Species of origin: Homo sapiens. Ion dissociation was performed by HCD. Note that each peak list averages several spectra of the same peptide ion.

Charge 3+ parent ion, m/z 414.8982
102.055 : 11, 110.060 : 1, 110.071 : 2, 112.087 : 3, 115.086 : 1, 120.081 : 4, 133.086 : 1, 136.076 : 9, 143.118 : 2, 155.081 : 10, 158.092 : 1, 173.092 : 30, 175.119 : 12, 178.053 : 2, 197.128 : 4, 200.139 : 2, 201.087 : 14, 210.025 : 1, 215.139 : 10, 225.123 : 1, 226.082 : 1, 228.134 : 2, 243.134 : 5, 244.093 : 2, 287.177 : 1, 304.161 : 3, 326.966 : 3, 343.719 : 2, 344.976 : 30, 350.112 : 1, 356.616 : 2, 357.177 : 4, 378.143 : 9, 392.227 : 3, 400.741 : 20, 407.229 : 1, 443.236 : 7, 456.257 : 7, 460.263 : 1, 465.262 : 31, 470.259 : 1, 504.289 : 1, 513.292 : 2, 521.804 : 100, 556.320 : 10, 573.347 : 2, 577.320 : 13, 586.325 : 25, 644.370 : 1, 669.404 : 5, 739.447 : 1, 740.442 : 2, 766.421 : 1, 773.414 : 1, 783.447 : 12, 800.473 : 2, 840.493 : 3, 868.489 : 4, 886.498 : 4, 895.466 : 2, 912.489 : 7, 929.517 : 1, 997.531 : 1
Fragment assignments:
175.12,y1 +R
304.16,y2 +E
460.26,y3 +R
573.35,y4 +I
287.18,y4++
343.72,y5++ +L
800.47,y6 +N
400.74,y6++
929.52,y7 +E
465.26,y7++
521.80,y8++ +L
586.33,y9++ +E
201.09,b2 +AE
158.09,y1-NH3
443.24,y3-NH3
556.32,y4-NH3
669.40,y5-NH3
392.23,y6-NH3++
912.49,y7-NH3
456.26,y7-H2O++
513.29,y8-NH3++
577.32,y9-H2O++
173.09,a2
200.14,internal NL-CO
215.14,internal EL-CO
225.12,internal EL-H2O
226.08,internal EN-H2O
228.13,internal NL
243.13,internal EL
244.09,internal EN
357.18,internal LEN
470.26,internal LENL
102.06,E immonium
112.09,R-NH3 immonium
Candidate sequences:
#1 AELENLIRER: 99%
Modified residues: none
Formula: C52H91N17O18
Calculated mass: 1241.6728 Da
Intensity explained: 75%